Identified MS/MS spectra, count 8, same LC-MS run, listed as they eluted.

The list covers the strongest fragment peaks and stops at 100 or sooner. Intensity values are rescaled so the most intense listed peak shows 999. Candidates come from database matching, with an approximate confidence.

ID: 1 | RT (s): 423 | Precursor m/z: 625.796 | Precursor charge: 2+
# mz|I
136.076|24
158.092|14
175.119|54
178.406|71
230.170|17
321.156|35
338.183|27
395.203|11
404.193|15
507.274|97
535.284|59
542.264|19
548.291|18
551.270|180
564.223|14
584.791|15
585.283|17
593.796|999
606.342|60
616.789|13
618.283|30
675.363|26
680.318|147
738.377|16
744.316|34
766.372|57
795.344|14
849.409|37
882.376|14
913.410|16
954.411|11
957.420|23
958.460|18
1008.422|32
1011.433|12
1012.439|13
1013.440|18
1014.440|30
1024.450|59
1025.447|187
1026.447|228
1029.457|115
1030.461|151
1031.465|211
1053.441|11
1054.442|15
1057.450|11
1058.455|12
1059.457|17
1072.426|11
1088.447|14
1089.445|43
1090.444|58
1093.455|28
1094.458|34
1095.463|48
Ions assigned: y1 at 175.119, y2 at 338.183, y5 at 744.316, b2 at 507.274, b3 at 606.342, b4 at 766.372, b5 at 913.410, y1-NH3 at 158.092, y2-NH3 at 321.156, y5-CH4SO at 680.318, y6-CH4SO at 795.344, b5-CH4SO at 849.409, b6-H2O at 1058.455, a4 at 738.377, prec-CH4SO 2+ at 593.796, prec-H2O 2+ at 616.789, imm. Y at 136.076
Best hit: (tmtpro)-SDVC(cam)M(ox)YR 90%

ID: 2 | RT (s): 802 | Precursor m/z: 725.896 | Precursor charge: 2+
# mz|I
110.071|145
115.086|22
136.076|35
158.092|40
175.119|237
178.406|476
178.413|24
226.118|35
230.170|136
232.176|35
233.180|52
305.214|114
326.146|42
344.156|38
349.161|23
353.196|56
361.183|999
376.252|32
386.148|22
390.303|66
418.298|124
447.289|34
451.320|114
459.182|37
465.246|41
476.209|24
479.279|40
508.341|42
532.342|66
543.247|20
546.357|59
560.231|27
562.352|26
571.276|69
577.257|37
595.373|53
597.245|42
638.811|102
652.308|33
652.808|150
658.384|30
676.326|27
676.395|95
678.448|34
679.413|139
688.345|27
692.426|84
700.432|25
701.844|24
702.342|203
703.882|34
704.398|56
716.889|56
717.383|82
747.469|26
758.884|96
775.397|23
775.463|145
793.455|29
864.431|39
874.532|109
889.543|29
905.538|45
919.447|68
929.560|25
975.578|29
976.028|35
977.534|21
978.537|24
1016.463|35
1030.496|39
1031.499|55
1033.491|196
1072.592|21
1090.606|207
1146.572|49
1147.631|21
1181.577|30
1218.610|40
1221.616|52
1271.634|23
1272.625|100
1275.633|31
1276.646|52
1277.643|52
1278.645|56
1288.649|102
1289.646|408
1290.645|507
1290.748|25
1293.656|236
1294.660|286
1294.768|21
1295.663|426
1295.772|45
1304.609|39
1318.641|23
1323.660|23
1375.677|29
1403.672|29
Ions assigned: y1 at 175.119, y3 at 361.183, y4 at 476.209, y5 at 577.257, y6 at 676.326, y7 at 775.397, y9 at 919.447, y10 at 1033.491, b1 at 418.298, b2 at 532.342, b4 at 676.395, b5 at 775.463, b6 at 874.532, b7 at 975.578, b8 at 1090.606, b9 at 1147.631, y1-NH3 at 158.092, y3-NH3 at 344.156, y4-NH3 at 459.182, y5-NH3 at 560.231, y10-NH3 at 1016.463, b4-H2O at 658.384, b8-H2O at 1072.592, a1 at 390.303, a5 at 747.469, prec-H2O 2+ at 716.889, prec-NH3 2+ at 717.383, whole tag at 305.214
Best hit: (tmtpro)-LNGSVVTDGER 99%

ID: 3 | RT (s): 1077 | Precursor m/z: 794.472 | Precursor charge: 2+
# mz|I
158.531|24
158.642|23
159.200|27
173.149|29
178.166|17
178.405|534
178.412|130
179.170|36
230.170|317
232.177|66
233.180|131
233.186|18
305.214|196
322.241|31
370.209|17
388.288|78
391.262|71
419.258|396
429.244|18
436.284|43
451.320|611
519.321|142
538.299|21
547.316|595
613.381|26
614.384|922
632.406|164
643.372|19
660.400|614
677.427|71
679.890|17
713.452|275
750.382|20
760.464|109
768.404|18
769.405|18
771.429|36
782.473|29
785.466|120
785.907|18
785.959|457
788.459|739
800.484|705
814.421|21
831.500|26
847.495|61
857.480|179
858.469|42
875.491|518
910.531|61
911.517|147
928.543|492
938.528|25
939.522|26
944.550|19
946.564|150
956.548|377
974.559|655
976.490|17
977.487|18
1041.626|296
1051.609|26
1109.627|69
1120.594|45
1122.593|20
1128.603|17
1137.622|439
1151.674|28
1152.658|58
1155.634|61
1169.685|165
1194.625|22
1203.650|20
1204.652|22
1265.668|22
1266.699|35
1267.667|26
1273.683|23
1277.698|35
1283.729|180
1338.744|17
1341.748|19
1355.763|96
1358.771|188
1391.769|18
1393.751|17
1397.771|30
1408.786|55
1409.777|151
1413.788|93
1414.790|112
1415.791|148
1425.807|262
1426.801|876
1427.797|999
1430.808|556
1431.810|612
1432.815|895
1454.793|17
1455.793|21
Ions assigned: y1 at 451.320, y2 at 614.384, y3 at 713.452, y4 at 800.484, y5 at 928.543, y6 at 1041.626, y7 at 1169.685, b1 at 419.258, b2 at 547.316, b3 at 660.400, b4 at 788.459, b5 at 875.491, b6 at 974.559, b7 at 1137.622, y4-H2O at 782.473, y5-H2O at 910.531, y5-NH3 at 911.517, y7-H2O at 1151.674, y7-NH3 at 1152.658, b3-NH3 at 643.372, b4-NH3 at 771.429, b5-H2O at 857.480, b5-NH3 at 858.469, b6-H2O at 956.548, b7-NH3 at 1120.594, a1 at 391.262, a2 at 519.321, a3 at 632.406, a4 at 760.464, a5 at 847.495, a6 at 946.564, a7 at 1109.627, prec-H2O 2+ at 785.466, prec-NH3 2+ at 785.959, internal-QLQ at 370.209, whole tag at 305.214
Best hit: (tmtpro)-NQLQSVYK(tmtpro) 99%

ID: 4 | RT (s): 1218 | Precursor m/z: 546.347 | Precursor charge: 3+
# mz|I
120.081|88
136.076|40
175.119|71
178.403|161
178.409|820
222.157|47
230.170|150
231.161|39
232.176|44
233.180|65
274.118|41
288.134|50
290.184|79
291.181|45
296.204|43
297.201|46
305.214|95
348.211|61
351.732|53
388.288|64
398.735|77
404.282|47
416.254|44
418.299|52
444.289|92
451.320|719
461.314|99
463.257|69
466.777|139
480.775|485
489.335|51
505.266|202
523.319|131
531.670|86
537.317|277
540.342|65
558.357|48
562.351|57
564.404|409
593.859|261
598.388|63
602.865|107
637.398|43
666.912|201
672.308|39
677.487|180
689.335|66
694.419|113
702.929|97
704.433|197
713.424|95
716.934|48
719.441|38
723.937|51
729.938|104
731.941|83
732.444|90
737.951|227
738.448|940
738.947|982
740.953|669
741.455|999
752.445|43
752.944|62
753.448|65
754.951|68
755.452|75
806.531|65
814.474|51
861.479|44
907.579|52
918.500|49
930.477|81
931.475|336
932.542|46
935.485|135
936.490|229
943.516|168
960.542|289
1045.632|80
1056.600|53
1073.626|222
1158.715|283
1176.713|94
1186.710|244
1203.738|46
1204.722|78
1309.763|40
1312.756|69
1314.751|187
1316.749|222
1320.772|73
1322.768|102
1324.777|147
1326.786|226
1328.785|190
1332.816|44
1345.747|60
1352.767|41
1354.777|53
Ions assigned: y1 at 451.320, y2 at 564.404, y3 at 677.487, y4 at 806.531, y5 at 907.579, y8 at 1176.713, b1 at 461.314, b1 2+ at 231.161, b5 2+ at 416.254, b6 at 960.542, b6 2+ at 480.775, b7 at 1073.626, b7 2+ at 537.317, b8 at 1186.710, b8 2+ at 593.859, y8-H2O at 1158.715, b4-NH3 at 713.424, b5-NH3 at 814.474, b6-NH3 at 943.516, b7-NH3 at 1056.600, a6 at 932.542, a7 at 1045.632, whole tag at 305.214
Best hit: (tmtpro)-RPTATELLK(tmtpro) 95%

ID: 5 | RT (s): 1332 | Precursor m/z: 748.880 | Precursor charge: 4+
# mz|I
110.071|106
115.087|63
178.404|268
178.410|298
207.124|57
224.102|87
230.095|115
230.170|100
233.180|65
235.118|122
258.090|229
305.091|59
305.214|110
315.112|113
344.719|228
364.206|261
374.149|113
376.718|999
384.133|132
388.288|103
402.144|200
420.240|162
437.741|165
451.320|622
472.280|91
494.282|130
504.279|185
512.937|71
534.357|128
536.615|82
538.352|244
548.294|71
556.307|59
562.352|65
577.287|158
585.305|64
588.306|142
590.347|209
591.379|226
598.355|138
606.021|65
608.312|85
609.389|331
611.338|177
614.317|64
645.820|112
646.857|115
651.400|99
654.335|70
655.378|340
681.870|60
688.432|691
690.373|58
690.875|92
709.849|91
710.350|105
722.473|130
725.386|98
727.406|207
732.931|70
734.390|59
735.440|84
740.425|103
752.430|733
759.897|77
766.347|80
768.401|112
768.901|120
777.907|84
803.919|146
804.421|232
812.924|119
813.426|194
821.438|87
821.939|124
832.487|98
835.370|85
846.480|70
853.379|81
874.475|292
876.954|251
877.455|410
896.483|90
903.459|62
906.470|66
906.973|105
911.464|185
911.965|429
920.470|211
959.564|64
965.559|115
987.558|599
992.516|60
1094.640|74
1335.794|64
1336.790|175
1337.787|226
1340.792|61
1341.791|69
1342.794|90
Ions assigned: y1 at 451.320, y2 at 598.355, y3 at 655.378, y4 at 752.430, y4 2+ at 376.718, y6 at 896.483, y8 2+ at 577.287, b1 at 420.240, b3 at 590.347, b4 at 727.406, b4 2+ at 364.206, b5 at 874.475, b5 2+ at 437.741, b6 at 987.558, b6 2+ at 494.282, b8 2+ at 611.338, b9 2+ at 646.857, b10 2+ at 690.373, b13 2+ at 812.924, b14 2+ at 876.954, b15 2+ at 920.470, y2-CH4SO at 534.357, y3-CH4SO at 591.379, y4-CH4SO at 688.432, y4-CH4SO 2+ at 344.719, y6-CH4SO at 832.487, y7-CH4SO at 992.516, b12-H2O 2+ at 768.401, b13-H2O 2+ at 803.919, b15-H2O 2+ at 911.464, a3 at 562.352, a5 at 846.480, a6 at 959.564, internal-PH-CO at 207.124, internal-PC(cam)-CO at 230.095, internal-PH at 235.118, internal-PC(cam) at 258.090, internal-C(cam)GS at 305.091, internal-PC(cam)G at 315.112, internal-SPC(cam)G at 402.144, imm. H at 110.071, whole tag at 305.214, b10 2+ isotope at 690.875, b12-H2O 2+ isotope at 768.901, b13-H2O 2+ isotope at 804.421, b13 2+ isotope at 813.426, b14 2+ isotope at 877.455
Best hit: (tmtpro)-DGLHFLPHASSSAQSPC(cam)GSPGM(ox)K(tmtpro) 99%

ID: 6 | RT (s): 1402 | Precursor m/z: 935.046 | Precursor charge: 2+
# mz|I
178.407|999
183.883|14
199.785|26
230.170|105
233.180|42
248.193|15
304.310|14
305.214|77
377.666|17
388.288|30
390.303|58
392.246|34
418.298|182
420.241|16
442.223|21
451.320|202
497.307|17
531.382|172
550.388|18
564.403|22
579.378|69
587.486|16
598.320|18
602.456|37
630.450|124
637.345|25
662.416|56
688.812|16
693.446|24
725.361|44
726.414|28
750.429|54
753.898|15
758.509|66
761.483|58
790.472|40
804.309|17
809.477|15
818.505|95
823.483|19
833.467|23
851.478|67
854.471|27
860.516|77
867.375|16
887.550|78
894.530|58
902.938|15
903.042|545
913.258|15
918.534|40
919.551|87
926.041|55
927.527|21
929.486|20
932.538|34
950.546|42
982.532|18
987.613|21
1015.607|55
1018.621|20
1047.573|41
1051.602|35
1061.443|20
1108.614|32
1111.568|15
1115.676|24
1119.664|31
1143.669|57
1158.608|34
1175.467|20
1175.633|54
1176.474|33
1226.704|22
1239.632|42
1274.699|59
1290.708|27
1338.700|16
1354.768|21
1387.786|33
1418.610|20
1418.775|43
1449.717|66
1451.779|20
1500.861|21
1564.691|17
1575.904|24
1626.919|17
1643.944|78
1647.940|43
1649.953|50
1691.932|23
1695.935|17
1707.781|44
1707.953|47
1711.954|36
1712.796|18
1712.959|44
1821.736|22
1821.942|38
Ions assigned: y1 at 451.320, y2 at 579.378, y3 at 726.414, y4 at 854.471, y5 at 982.532, y6 at 1111.568, y7 at 1239.632, y8 at 1338.700, y9 at 1451.779, b1 at 418.298, b2 at 531.382, b3 at 630.450, b4 at 758.509, b5 at 887.550, b6 at 1015.607, b7 at 1143.669, b8 at 1290.708, b9 at 1418.775, y3-CH4SO at 662.416, y4-CH4SO at 790.472, y5-CH4SO at 918.534, y6-CH4SO at 1047.573, y7-CH4SO at 1175.633, y8-CH4SO at 1274.699, y9-CH4SO at 1387.786, b8-CH4SO at 1226.704, b9-CH4SO at 1354.768, a1 at 390.303, a3 at 602.456, a6 at 987.613, a7 at 1115.676, prec-CH4SO 2+ at 903.042, prec-H2O 2+ at 926.041, whole tag at 305.214
Best hit: (tmtpro)-LLVQEQQM(ox)QK(tmtpro) 99%

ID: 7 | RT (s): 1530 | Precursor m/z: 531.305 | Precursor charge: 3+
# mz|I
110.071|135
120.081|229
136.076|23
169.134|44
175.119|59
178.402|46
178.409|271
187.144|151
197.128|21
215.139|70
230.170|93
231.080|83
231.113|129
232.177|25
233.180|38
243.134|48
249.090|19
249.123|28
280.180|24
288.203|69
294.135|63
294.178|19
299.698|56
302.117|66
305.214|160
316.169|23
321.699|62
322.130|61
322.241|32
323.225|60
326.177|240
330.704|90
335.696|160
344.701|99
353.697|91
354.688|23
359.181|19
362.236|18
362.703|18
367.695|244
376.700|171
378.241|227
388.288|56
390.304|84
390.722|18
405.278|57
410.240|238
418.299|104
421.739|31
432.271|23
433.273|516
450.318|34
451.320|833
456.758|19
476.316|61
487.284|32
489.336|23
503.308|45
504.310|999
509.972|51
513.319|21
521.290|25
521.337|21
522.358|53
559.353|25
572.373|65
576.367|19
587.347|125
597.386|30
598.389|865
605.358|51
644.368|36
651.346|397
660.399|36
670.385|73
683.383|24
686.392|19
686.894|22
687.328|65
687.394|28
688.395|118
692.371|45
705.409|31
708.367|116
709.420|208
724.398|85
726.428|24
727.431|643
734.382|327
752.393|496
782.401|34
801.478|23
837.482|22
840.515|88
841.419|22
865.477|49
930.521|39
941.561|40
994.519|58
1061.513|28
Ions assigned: y1 at 451.320, y2 at 598.389, y2 2+ at 299.698, y3 at 727.431, y4 at 840.515, y5 at 941.561, b1 at 433.273, b2 at 504.310, b3 at 651.346, b4 at 752.393, b5 at 865.477, b6 at 994.519, y3-H2O at 709.420, b2-NH3 at 487.284, b3-CH4SO at 587.347, b4-CH4SO at 688.395, b4-H2O at 734.382, b5-CH4SO at 801.478, b6-CH4SO at 930.521, a1 at 405.278, a2 at 476.316, a4 at 724.398, a5 at 837.482, prec-CH4SO 3+ at 509.972, internal-TL-CO at 187.144, internal-TL-H2O at 197.128, internal-TL at 215.139, internal-M(ox)T-H2O at 231.080, internal-LE at 243.134, internal-M(ox)T at 249.090, imm. F at 120.081, whole tag at 305.214
Best hit: (tmtpro)-QAM(ox)TLEFK(tmtpro) 99%

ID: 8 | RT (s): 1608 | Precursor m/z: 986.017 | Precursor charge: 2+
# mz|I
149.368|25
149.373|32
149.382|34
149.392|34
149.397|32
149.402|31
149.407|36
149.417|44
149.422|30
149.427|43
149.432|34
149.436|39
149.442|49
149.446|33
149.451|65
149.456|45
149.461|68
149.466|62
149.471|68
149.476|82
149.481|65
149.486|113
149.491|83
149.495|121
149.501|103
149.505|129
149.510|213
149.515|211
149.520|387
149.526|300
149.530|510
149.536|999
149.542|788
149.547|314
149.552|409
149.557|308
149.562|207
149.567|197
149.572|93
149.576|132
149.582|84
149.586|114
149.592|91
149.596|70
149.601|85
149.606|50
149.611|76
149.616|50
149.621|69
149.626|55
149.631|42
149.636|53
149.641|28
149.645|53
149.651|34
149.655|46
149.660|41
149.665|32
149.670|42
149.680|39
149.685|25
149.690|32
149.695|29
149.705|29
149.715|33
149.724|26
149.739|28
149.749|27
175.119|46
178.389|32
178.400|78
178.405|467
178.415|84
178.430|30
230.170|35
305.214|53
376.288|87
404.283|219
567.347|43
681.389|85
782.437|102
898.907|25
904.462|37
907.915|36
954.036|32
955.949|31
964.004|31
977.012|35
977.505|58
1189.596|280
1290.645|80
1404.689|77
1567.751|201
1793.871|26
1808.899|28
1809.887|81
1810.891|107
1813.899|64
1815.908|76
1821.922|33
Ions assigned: y1 at 175.119, y7 at 904.462, y10 at 1189.596, y11 at 1290.645, y12 at 1404.689, y13 at 1567.751, b1 at 404.283, b2 at 567.347, b3 at 681.389, b4 at 782.437, a1 at 376.288, prec-H2O 2+ at 977.012, prec-NH3 2+ at 977.505, whole tag at 305.214
Best hit: (tmtpro)-VYNTPSTSQSWLQR 90%

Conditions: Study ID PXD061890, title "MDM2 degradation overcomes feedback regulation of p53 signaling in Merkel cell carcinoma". This one is from Homo sapiens. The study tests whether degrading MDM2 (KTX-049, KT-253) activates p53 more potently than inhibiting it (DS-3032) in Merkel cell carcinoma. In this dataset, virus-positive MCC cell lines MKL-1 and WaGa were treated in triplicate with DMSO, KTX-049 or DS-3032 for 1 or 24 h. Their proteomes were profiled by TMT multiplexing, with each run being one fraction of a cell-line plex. The digestion used trypsin. Which instrument and fragmentation? Orbitrap Fusion Lumos and HCD.